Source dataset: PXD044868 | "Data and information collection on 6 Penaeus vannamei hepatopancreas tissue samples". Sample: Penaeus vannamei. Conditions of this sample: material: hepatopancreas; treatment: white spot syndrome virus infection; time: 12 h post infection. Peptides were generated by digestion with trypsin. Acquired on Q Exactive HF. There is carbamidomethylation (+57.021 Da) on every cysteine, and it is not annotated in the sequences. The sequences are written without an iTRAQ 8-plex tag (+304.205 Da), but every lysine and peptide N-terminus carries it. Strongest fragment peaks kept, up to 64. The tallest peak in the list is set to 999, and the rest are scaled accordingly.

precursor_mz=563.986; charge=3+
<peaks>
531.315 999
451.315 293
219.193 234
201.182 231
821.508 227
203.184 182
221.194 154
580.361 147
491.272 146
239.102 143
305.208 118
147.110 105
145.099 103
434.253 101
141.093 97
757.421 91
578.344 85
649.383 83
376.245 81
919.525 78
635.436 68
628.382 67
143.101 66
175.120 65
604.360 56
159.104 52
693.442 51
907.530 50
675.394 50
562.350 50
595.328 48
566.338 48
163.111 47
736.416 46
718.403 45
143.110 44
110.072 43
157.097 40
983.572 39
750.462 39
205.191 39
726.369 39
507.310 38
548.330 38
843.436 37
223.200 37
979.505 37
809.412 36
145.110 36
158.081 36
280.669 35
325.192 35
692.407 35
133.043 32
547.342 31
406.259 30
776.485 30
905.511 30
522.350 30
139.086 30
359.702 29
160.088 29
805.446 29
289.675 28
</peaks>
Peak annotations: 406.26 is b(1), 434.25 is y(5)++, 451.32 is y(1), 507.31 is b(2), 562.35 is y(2)-H2O, 578.34 is b(3), 580.36 is y(2), 649.38 is b(4), 693.44 is y(3), 718.40 is b(5)-H2O, 736.42 is b(5), 805.45 is b(6)-H2O, 979.51 is b(8)-H2O
Likeliest peptide: TTAASSSSLEK
Estimated confidence: confident
Elemental formula: C57[13C]14H124N18[15N]2O26; Matched intensity: 19%; Specificity: one end was not made by the enzyme